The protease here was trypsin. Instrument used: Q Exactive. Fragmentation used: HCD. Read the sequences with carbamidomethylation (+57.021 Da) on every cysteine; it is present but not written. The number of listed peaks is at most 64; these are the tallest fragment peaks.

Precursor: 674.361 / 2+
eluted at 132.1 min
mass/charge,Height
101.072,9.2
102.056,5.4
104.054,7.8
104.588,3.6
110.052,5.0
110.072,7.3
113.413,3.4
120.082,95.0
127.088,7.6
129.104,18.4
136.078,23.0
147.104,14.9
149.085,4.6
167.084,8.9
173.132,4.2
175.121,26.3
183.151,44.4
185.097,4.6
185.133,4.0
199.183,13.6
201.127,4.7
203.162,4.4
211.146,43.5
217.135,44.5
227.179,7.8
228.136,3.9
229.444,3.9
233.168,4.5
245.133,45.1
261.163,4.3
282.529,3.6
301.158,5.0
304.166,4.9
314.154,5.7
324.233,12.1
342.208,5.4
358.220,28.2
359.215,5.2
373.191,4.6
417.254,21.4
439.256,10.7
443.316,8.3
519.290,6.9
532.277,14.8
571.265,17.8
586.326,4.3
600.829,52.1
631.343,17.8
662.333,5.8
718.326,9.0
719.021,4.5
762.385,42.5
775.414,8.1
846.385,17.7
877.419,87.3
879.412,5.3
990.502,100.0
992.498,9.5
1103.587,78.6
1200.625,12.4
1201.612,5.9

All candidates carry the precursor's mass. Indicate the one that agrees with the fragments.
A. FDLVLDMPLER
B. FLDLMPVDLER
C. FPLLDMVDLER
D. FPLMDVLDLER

Result: C, FPLLDMVDLER. Totals of matched b and y ions: 5 for A, 8 for B, 14 for C and 10 for D.

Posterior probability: 99%
Peak annotations:
imm. E: 102.056
imm. M: 104.054
imm. F: 120.082
y1: 175.121
int(PL-CO): 183.151
int(LL-CO): 199.183
int(PL): 211.146
a2: 217.135
int(LL): 227.179
b2: 245.133
y2: 304.166
int(PLL): 324.233
int(LLD): 342.208
b3: 358.220
y6-NH3++: 373.191
y3: 417.254
y4: 532.277
b5: 586.326
y10++: 600.829
y5: 631.343
y6: 762.385
y7: 877.419
y8: 990.502
y9: 1103.587
y10: 1200.625